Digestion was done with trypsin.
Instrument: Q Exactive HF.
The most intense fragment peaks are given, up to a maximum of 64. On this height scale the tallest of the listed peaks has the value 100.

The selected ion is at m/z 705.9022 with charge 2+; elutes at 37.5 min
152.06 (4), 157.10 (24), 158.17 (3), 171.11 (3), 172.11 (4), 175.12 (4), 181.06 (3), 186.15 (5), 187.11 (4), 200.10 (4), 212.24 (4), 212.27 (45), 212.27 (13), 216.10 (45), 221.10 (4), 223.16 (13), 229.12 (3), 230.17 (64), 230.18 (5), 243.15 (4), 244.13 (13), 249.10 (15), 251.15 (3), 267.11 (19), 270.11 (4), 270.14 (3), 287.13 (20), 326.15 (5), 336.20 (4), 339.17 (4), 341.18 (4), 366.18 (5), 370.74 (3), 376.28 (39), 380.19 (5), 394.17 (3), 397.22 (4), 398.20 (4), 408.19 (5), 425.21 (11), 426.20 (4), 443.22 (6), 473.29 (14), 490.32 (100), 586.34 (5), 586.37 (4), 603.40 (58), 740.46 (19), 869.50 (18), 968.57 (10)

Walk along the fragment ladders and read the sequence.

The 2+ precursor at m/z 705.9022 corresponds to a neutral mass of 1409.790 Da.

We read the y series from the C-terminus, starting from water plus a proton (19.018):
y1 376.28: +357.26 = K(+229.16)
y2 490.32: +114.04 = N
y3 603.40: +113.08 = L/I
y4 740.46: +137.06 = H
y5 869.50: +129.04 = E
y6 968.57: +99.07 = V
Step from the last y ion to MH+: 442.23 = an open gap

b ions: N-terminus first, starting mass one proton (1.007):
b? 157.10: +156.09 = a mass that would fit R, or G + V
b? 244.13: +87.03 = S
b? 443.22: +199.09 = a mass that would fit A + Q

What the steps support is [156.09 Da]S[199.09 Da]VEHLNK(tmt); they leave the rest open. I and L are not distinguished.

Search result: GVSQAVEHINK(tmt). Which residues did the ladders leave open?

Gap 156.09 -> GV (156.090)
Gap 199.09 -> QA (199.096)
Peptide mass: 1409.783 Da (calculated).

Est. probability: 99%
Fragment assignments: y_2 at 490.32 | whole tag at 230.17 | y_3 at 603.40 | SQ internal at 216.10 | y_1 at 376.28 | b_2 at 157.10 | SQA internal at 287.13 | y_4 at 740.46 | EH internal at 267.11 | y_5 at 869.50 | EH-H2O internal at 249.10 | y_2-NH3 at 473.29 | HI-CO internal at 223.16 | b_3 at 244.13 | b_5-H2O at 425.21 | y_6 at 968.57 | b_5 at 443.22 | EHI internal at 380.19 | VEH internal at 366.18 | y_3-NH3 at 586.37 | b_5-NH3 at 426.20 | QA internal at 200.10 | VS internal at 187.11 | QA-CO internal at 172.11 | VE internal at 229.12 | AV internal at 171.11 | HI internal at 251.15